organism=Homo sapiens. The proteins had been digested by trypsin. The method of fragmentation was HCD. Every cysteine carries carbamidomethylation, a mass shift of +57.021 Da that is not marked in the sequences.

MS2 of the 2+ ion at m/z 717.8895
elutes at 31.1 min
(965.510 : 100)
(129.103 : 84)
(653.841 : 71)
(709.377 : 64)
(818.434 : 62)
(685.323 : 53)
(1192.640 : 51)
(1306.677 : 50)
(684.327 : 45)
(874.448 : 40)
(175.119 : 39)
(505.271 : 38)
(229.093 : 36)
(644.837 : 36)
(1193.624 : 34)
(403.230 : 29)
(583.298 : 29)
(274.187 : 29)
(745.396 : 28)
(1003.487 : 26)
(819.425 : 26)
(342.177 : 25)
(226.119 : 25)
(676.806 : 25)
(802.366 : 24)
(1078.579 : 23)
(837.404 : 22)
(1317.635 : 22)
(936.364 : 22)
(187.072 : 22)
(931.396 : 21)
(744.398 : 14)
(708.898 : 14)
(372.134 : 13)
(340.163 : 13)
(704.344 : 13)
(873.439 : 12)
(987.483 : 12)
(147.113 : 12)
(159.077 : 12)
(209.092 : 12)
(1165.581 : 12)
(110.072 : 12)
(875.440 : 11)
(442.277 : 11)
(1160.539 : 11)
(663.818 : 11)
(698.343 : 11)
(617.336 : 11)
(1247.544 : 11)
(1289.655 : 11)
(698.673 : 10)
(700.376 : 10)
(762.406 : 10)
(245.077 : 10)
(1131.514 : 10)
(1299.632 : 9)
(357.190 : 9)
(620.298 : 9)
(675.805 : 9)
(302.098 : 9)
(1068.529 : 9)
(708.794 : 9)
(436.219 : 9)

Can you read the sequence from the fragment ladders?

Precursor record: m/z 717.8895 | charge 2+ | neutral mass 1433.764 Da.

y-ion series, C-terminus onward, starting at 19.018 (water plus a proton):
y1 147.113: +128.095 = K
y 505.271: +358.158 = a gap, not read here
y 620.298: +115.027 = D
y 818.434: +198.136 = possibly V + V
y 965.510: +147.076 = F
y 1078.579: +113.069 = L/I
y 1192.640: +114.061 = N
y 1306.677: +114.037 = N
From the final y ion to the full peptide (MH+): 128.09 = K

With a proton (1.007) as the starting point, the b ladder from the N-terminus reads:
b 357.190: +356.183 = a gap, not read here
b 617.336: +260.146 = possibly F + L/I (order not shown)

These singly charged ions give only part of the sequence: KNNLF[198.136]D[358.158]K. Read L as L or I.

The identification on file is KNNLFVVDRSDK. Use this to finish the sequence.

VV accounts for the 198.136 gap (calc. 198.137).
RSD accounts for the 358.158 gap (calc. 358.160).
Calculated mass 1433.763 Da; observed 1433.764 Da.

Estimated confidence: 0.99
Peak annotations: 965.510 y_8; 129.103 y_1-H2O; 653.841 y_11^2; 709.377 precursor-NH3^2; 818.434 y_7; 1192.640 y_10; 1306.677 y_11; 505.271 y_4; 644.837 b_11^2; 342.177 int NNL; 226.119 b_2-NH3; 1078.579 y_9; 340.163 b_3-NH3; 147.113 y_1; 617.336 b_5; 1289.655 y_11-NH3; 357.190 b_3; 620.298 y_5